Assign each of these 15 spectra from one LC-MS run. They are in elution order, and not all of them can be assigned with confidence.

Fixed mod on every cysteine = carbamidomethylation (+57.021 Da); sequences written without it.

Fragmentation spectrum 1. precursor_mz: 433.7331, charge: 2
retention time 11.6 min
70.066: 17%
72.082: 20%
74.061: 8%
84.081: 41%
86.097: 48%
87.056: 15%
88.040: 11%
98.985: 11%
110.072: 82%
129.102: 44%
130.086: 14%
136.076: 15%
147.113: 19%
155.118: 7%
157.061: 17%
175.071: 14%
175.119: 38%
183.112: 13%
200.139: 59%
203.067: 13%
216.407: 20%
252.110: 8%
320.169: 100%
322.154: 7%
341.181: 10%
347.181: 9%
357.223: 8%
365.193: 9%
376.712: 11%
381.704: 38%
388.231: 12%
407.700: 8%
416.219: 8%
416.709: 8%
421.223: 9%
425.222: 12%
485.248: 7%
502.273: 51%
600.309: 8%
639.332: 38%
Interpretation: NLHNVNR (0.99)
Error: -0.2 ppm; Order not fixed by the main ion series: V5-N6
What each peak is:
y(1)	175.119
y(3)	388.231
y(4)	502.273
y(5)	639.332
y(5)++	320.169
y(6)++	376.712
b(3)	365.193
y(4)-NH3	485.248
b(3)-H2O	347.181
a(1)	87.056
a(2)	200.139
prec-NH3++	425.222
internal HN	252.110
imm. V	72.082
imm. L/I	86.097
imm. H	110.072

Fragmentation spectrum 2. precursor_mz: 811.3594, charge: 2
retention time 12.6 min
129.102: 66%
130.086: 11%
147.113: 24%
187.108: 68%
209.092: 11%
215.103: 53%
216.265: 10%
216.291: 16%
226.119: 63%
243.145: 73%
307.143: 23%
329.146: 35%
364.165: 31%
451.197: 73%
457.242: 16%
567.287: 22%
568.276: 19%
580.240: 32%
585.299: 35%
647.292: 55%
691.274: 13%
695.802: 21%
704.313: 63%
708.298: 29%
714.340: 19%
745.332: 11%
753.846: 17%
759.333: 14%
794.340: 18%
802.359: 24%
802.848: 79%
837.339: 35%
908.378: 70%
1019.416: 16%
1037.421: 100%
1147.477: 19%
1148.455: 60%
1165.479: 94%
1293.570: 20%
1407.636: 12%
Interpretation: DVNKQEAEQESGCK (0.99)
Error: -0.4 ppm; Order not fixed by the main ion series: none
What each peak is:
y(1)	147.113
y(2)	307.143
y(3)	364.165
y(4)	451.197
y(5)	580.240
y(6)	708.298
y(7)	837.339
y(8)	908.378
y(9)	1037.421
y(10)	1165.479
y(11)	1293.570
y(11)++	647.292
y(12)++	704.313
y(13)++	753.846
b(2)	215.103
b(3)	329.146
b(4)	457.242
b(5)	585.299
b(6)	714.340
y(1)-H2O	129.102
y(1)-NH3	130.086
y(6)-NH3	691.274
y(9)-H2O	1019.416
y(10)-H2O	1147.477
y(10)-NH3	1148.455
y(12)-NH3++	695.802
y(13)-NH3++	745.332
b(5)-H2O	567.287
b(5)-NH3	568.276
a(2)	187.108
prec-H2O++	802.359
prec-NH3++	802.848
internal NK	243.145

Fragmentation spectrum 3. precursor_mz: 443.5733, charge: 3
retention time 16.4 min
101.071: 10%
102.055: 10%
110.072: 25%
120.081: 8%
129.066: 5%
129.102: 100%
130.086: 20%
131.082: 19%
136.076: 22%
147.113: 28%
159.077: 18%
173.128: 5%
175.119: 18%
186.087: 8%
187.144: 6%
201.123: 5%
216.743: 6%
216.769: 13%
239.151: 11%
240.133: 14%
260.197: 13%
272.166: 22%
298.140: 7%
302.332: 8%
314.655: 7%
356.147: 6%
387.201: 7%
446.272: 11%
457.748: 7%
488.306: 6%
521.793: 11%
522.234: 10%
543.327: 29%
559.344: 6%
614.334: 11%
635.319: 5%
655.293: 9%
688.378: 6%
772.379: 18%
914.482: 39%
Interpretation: TGQKPEEAEVIK (0.99)
Error: -0.2 ppm; Order not fixed by the main ion series: P5-E7, E9-V10
What each peak is:
y(1)	147.113
y(2)	260.197
y(4)	488.306
y(5)	559.344
y(8)	914.482
y(8)++	457.748
y(9)++	521.793
y(11)++	614.334
b(2)	159.077
y(1)-H2O	129.102
y(1)-NH3	130.086
a(2)	131.082
internal PEE	356.147
internal PEEAEV	655.293
imm. Q	101.071
imm. E	102.055

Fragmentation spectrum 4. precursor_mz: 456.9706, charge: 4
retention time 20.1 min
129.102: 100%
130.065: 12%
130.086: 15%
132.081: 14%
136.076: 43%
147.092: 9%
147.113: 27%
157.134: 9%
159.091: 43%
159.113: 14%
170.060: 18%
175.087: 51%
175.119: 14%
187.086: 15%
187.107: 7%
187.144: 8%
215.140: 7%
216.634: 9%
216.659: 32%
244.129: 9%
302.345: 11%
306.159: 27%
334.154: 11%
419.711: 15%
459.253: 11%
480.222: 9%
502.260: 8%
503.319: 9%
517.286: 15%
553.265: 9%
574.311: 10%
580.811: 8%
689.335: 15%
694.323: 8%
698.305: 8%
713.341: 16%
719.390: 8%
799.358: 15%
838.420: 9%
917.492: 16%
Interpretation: FWNGCDKPTSEEVKK (0.99)
Error: +1.1 ppm; Order not fixed by the main ion series: F1-W2, G4-C5, D6-K7, P8-T9, S10-E11, E12-K14
What each peak is:
y(1)	147.113
y(4)	503.319
y(6)	719.390
y(8)	917.492
y(8)++	459.253
y(10)++	580.811
y(12)++	689.335
b(2)	334.154
y(1)-H2O	129.102
y(1)-NH3	130.086
a(2)	306.159
imm. W	159.091

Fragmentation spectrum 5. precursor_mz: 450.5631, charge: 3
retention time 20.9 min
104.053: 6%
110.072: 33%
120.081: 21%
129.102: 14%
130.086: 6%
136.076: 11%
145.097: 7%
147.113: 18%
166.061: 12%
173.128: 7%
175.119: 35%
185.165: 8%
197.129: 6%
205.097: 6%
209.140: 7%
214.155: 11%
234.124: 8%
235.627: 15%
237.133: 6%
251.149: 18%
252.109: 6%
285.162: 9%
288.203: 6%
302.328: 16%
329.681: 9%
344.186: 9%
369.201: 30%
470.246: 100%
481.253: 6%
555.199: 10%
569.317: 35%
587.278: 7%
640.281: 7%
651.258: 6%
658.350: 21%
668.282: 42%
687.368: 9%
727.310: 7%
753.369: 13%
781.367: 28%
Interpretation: IHNMDGLVTGHR (0.99)
Error: +0.3 ppm; Order not fixed by the main ion series: I1-H2, N3-G6, G10-H11
What each peak is:
y(1)	175.119
y(3)	369.201
y(4)	470.246
y(4)++	235.627
y(5)	569.317
y(5)++	285.162
b(2)	251.149
b(6)	668.282
b(7)	781.367
b(6)-NH3	651.258
a(7)	753.369
internal HN	252.109
imm. M	104.053
imm. H	110.072

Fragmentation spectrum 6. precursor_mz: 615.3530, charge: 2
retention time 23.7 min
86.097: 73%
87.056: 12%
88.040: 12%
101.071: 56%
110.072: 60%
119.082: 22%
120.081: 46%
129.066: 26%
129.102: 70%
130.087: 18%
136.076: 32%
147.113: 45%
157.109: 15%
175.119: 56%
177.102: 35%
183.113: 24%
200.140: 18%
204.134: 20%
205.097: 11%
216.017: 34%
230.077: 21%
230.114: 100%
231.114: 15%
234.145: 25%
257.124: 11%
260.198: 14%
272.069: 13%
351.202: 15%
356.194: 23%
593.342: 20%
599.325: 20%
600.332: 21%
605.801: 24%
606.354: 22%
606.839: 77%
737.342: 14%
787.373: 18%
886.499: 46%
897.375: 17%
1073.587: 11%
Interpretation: RTLGELTGQVR (0.60); alternatively something unlisted (0.40)
What each peak is:
y(1)	175.119
y(10)	1073.587
y(1)-H2O	157.109
prec-H2O++	606.354
prec-NH3++	606.839
imm. L/I	86.097
imm. Q	101.071

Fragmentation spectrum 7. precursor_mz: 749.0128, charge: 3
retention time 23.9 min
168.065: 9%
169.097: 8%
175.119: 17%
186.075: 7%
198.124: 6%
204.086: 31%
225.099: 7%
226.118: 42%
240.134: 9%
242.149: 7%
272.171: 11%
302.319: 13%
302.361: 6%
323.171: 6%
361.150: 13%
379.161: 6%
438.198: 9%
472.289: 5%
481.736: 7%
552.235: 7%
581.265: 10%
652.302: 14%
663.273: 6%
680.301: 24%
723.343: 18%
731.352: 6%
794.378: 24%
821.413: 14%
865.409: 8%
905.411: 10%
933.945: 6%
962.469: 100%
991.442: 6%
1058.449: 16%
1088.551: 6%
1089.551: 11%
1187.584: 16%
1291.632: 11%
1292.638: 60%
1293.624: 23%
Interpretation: YSQPPQDNQPQPAAAAYQDR (0.90)
Error: -1.3 ppm; Order not fixed by the main ion series: Y1-Q3, P4-Q9, P10-Q11, Y17-D19
What each peak is:
y(1)	175.119
y(4)	581.265
y(5)	652.302
y(6)	723.343
y(7)	794.378
y(8)	865.409
y(9)	962.469
y(9)++	481.736
y(11)	1187.584
y(17)++	933.945
b(3)	379.161
b(9)	1058.449
b(3)-H2O	361.150
internal PA	169.097
internal QP-CO	198.124
internal QP	226.118
internal PAA	240.134
internal QPP	323.171
internal PPQD	438.198
internal PPQDNQ	680.301

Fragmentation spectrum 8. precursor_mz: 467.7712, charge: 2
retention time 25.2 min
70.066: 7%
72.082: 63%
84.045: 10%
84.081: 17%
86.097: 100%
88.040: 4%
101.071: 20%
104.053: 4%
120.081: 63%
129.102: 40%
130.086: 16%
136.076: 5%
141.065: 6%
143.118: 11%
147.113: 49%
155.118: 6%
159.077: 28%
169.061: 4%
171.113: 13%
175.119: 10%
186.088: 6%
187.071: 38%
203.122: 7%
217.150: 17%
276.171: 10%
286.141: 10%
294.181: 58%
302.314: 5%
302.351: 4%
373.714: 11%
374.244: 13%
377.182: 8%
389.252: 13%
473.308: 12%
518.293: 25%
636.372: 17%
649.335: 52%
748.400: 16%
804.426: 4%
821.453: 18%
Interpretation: LGQYVNIK (0.99)
Error: -0.6 ppm; Order not fixed by the main ion series: N6-I7
What each peak is:
y(1)	147.113
y(3)	374.244
y(4)	473.308
y(5)	636.372
y(7)	821.453
b(2)	171.113
y(1)-H2O	129.102
y(1)-NH3	130.086
y(7)-NH3	804.426
a(2)	143.118
internal YVN	377.182
imm. V	72.082
imm. Q-NH3	84.045
imm. K-NH3	84.081
imm. L/I	86.097
imm. Q	101.071
imm. Y	136.076

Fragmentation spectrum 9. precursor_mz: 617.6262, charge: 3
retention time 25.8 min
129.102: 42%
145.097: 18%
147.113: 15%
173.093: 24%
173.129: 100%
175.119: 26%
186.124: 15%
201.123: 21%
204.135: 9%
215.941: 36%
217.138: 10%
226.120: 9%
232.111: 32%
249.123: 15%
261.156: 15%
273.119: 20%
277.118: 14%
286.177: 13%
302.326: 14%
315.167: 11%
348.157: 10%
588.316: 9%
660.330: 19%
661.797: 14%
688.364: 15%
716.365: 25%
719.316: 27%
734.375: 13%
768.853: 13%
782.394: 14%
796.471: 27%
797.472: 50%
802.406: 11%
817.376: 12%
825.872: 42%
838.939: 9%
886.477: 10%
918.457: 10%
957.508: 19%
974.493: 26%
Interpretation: SLNVDMSDRNDEITNK (0.90)
Error: +4.9 ppm; Order not fixed by the main ion series: S1-L2, M6-T14
What each peak is:
y(1)	147.113
y(2)	261.156
y(11)++	661.797
y(12)++	719.316
y(13)++	768.853
y(14)++	825.872
b(2)	201.123
b(3)	315.167
y(1)-H2O	129.102
y(3)-NH3++	173.093
a(2)	173.129

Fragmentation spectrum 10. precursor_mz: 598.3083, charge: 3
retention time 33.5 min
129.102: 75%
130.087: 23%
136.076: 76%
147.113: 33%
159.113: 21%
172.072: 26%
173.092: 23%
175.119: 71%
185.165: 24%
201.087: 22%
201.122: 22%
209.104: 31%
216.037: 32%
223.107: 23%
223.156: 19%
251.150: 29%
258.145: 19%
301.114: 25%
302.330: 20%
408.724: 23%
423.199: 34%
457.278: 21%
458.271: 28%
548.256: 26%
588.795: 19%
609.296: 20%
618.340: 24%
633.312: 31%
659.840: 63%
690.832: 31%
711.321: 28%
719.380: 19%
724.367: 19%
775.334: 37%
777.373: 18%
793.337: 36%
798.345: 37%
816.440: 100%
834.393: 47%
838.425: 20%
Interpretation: HEGVPEGSLAPTAVCLR (0.90)
Error: +5.2 ppm; Order not fixed by the main ion series: H1-V4, P5-A10, A13-L16
What each peak is:
y(1)	175.119
y(5)	618.340
y(6)	719.380
y(7)	816.440
y(7)++	408.724
b(4)	423.199
b(8)-H2O	775.334
internal GSL	258.145

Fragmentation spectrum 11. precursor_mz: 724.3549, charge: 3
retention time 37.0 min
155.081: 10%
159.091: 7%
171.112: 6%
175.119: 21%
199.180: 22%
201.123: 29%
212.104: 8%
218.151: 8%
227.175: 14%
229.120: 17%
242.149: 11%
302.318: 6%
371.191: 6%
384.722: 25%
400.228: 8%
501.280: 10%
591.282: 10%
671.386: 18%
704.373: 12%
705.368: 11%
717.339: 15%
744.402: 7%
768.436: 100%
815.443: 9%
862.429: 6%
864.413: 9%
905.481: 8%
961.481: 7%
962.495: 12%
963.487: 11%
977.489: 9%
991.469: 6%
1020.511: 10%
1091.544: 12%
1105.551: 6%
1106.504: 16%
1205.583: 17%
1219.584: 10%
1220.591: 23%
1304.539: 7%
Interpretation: FKENWDTDGPNVPGITPQR (0.90)
Error: -0.7 ppm; Order not fixed by the main ion series: F1-N11, G14-I15, P17-Q18
What each peak is:
y(1)	175.119
y(3)	400.228
y(4)	501.280
y(6)	671.386
y(7)	768.436
y(7)++	384.722
b(11)	1304.539
imm. W	159.091

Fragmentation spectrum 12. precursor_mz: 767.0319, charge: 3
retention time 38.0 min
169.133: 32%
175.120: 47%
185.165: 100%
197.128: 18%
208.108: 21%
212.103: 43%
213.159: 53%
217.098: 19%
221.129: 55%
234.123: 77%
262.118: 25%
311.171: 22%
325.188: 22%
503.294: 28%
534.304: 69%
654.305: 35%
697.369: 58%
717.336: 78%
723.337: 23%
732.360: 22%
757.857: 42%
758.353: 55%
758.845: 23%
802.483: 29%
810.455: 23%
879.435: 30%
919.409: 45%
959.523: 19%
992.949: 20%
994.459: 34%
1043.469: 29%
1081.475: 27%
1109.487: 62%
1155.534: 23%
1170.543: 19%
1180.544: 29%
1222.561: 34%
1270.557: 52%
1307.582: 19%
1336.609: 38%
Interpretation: VPTFSDSNGTIVDKDGFNEEK (0.60); alternatively something unlisted (0.40)
What each peak is:
y(6)	723.337
y(9)	1081.475
y(10)	1180.544
b(2)	197.128
y(13)-H2O++	717.336
y(17)-NH3++	919.409
y(18)-NH3++	992.949
y(19)-NH3++	1043.469
a(2)	169.133
Further peaks fit a co-eluting peptide: VPNLDDFNDTINR [z=2] - y(1) 175.120, b(3) 311.171, y(4) 503.294, b(6) 654.305, y(6) 732.360, y(7) 879.435, y(8) 994.459, y(9) 1109.487, y(11) 1336.609

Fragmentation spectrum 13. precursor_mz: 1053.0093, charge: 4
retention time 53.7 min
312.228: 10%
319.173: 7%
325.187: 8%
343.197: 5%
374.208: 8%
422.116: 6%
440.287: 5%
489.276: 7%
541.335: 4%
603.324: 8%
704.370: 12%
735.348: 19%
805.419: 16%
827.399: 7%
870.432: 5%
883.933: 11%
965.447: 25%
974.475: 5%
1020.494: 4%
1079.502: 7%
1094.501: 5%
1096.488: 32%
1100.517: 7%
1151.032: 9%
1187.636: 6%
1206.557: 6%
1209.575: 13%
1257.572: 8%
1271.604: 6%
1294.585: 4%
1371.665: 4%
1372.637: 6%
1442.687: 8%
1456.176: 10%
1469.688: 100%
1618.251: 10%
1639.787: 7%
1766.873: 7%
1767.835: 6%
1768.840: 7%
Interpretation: VVIQTCCLPNLPLGHVGDVCHAEGIPYIMCTTNGLSGR (0.90)
Error: -0.4 ppm; Order not fixed by the main ion series: V1-I3, C6-L8, P9-L11, P12-A22, G24-I25, G34-L35, S36-R38
What each peak is:
y(3)	319.173
y(5)	489.276
y(6)	603.324
y(7)	704.370
y(8)	805.419
y(9)	965.447
y(10)	1096.488
y(11)	1209.575
y(12)	1372.637
y(13)	1469.688
y(13)++	735.348
y(15)	1639.787
y(16)	1768.840
y(27)++	1456.176
b(3)	312.228
b(4)	440.287
b(5)	541.335
b(8)	974.475
internal LPN	325.187
internal IQT	343.197
internal IPY	374.208
internal TCC	422.116

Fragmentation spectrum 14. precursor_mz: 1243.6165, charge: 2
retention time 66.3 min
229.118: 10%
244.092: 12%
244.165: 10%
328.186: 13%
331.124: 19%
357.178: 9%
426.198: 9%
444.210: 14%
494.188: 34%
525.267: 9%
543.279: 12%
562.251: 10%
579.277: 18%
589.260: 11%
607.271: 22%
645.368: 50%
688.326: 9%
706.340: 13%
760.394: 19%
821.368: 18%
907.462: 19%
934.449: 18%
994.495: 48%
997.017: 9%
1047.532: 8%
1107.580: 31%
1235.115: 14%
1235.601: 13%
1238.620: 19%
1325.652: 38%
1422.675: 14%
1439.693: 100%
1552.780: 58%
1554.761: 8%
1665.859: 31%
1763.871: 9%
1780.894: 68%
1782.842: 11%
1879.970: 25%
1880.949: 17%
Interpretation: YSQDLVDLINSMLSFDSSARPK (0.99)
Error: +1.0 ppm; Order not fixed by the main ion series: Y1-D4, S17-R20, P21-K22
What each peak is:
y(2)	244.165
y(6)	645.368
y(7)	760.394
y(8)	907.462
y(9)	994.495
y(10)	1107.580
y(11)	1238.620
y(12)	1325.652
y(13)	1439.693
y(14)	1552.780
y(15)	1665.859
y(16)	1780.894
y(17)	1879.970
y(18)++	997.017
b(4)	494.188
b(5)	607.271
b(6)	706.340
b(7)	821.368
b(8)	934.449
b(9)	1047.532
y(13)-NH3	1422.675
y(16)-NH3	1763.871
b(5)-H2O	589.260
b(6)-H2O	688.326
a(5)	579.277
internal DL	229.118
internal QD	244.092
internal DLV	328.186
internal SQD	331.124
internal QDL	357.178
internal SQDL	444.210

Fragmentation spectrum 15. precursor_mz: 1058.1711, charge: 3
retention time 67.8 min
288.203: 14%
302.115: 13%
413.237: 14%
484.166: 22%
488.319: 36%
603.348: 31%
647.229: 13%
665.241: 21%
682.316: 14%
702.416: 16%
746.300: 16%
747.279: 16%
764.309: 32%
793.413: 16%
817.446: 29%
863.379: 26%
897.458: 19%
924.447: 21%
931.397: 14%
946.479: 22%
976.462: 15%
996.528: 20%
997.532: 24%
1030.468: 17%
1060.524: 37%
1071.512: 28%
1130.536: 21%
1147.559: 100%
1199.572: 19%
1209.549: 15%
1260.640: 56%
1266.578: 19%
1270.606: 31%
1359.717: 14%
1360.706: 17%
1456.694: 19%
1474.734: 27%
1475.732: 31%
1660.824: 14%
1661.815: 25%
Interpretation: FVNDYYTLTSIDGVQWAQFMEQFEIK (0.60); alternatively something unlisted (0.40)
What each peak is:
y(6)	793.413
y(7)	924.447
y(8)	1071.512
y(9)	1199.572
y(10)	1270.606
y(11)	1456.694
y(16)-NH3++	976.462

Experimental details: organism=Giardia duodenalis assemblage B. The digestion used trypsin. Which instrument and fragmentation? Q Exactive HF and HCD.